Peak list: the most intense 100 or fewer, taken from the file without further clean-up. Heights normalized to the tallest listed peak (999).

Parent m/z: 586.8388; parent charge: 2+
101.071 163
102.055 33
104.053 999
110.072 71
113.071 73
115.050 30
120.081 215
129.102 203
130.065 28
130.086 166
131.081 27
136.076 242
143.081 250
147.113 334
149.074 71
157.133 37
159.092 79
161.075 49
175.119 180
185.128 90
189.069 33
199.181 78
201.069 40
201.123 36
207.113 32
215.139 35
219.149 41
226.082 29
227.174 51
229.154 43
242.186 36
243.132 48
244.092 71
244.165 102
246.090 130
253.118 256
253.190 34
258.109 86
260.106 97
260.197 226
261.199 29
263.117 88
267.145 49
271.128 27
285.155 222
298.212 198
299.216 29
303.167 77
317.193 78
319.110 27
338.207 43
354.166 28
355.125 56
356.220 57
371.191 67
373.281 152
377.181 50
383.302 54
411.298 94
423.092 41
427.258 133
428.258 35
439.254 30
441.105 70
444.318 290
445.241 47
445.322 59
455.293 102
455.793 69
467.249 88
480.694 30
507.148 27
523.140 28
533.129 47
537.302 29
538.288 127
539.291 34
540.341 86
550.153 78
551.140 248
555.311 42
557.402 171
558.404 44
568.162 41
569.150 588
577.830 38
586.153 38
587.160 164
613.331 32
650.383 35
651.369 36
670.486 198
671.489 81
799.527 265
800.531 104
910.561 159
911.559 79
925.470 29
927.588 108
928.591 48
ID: GGMQELIALIK, probability 0.99
Calculated mass: 1171.6635 Da
Error: -0.4 ppm
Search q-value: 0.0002
Observed mass: 1171.663 Da
Stretches of unproven order: none
Explained peaks: 104.05 [Imm-M] | 147.11 [y1] | 444.32 [y4] | 799.53 [y7] | 260.20 [y2] | 129.10 [y1-H2O] | 670.49 [y6] | 298.21 [int. LIA] | 557.40 [y5] | 130.09 [y1-NH3] | 101.07 [Imm-Q] | 910.56 [y8-NH3] | 373.28 [y3] | 427.26 [int. ELIA] | 246.09 [b3] | 927.59 [y8] | 800.53 [y7 13C] | 455.29 [y8-H2O 2+] | 411.30 [int. LIAL] | 671.49 [y6 13C] | 911.56 [y8-NH3 13C] | 455.79 [y8-H2O 2+ 13C] | 371.19 [int. QEL] | 445.32 [y4 13C] | 356.22 [int. ELI] | 928.59 [y8 13C] | 558.40 [y5 13C] | 338.21 [int. ELI-H2O] | 577.83 [prec-H2O 2+] | 242.19 [y2-H2O] | 428.26 [int. ELIA 13C] | 102.06 [Imm-E] | 115.05 [b2] | 299.22 [int. LIA 13C] | 261.20 [y2 13C]

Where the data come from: Taxonomy: Drosophila melanogaster. Peptides were generated by digestion with trypsin. The spectra come from Q Exactive, and fragmentation was by HCD.